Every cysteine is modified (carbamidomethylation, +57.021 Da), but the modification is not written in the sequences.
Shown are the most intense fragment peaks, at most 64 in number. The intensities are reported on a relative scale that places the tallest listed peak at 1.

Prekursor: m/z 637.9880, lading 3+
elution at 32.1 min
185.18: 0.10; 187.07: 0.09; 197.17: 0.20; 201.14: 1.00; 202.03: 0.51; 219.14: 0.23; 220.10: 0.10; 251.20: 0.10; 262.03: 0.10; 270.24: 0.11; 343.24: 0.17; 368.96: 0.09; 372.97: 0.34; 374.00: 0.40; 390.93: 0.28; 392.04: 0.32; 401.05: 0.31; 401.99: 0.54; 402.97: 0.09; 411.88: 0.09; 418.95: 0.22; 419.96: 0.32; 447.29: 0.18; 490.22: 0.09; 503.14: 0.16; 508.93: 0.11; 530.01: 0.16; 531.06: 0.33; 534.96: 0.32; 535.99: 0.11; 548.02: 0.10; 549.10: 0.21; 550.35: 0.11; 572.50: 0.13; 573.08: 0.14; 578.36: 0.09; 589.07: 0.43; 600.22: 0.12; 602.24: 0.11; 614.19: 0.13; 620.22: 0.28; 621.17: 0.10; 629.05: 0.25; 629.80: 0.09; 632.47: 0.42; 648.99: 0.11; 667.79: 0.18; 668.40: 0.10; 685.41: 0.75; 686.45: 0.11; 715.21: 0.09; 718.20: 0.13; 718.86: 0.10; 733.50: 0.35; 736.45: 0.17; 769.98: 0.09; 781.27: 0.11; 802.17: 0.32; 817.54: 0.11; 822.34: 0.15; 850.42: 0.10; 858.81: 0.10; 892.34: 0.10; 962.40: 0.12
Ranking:
1. PVLHMASPEQHPADLNR [very strong]
Modified residues: none; Mass error: +0.0 ppm; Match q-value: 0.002; Protein match: Tyrosine-protein phosphatase non-receptor type 12 (Ptpn12, P35831); Taxon: Mus musculus; Observed mass: 1910.942 Da; Residues whose order the peaks leave open: P1-V2, P8-Q10, P12-R17
Ion assignments: 685.41 is y6, 589.07 is y10(2+), 632.47 is y11(2+), 733.50 is y13(2+), 534.96 is y14(3+), 802.17 is y14(2+), 197.17 is b2, 447.29 is b4, 667.79 is y12(2+), 736.45 is b7, 343.24 is y6(2+), 822.34 is y7, 686.45 is y6 iso1, 368.96 is b7(2+), 411.88 is y7(2+), 578.36 is b5

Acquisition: The sample was taken from Mus musculus. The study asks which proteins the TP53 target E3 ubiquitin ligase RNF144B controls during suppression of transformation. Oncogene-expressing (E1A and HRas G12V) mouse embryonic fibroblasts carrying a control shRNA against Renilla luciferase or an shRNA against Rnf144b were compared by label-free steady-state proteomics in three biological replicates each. Sample conditions: material: oncogene-expressing (E1A, HRas G12V) mouse embryonic fibroblasts; genotype: control shRNA (Renilla); medium: DMEM with 10% FBS. Peptides were produced with trypsin as the protease. Run on Orbitrap Eclipse, fragmented with HCD. MS2 resolution: low (0.5 m/z tolerance).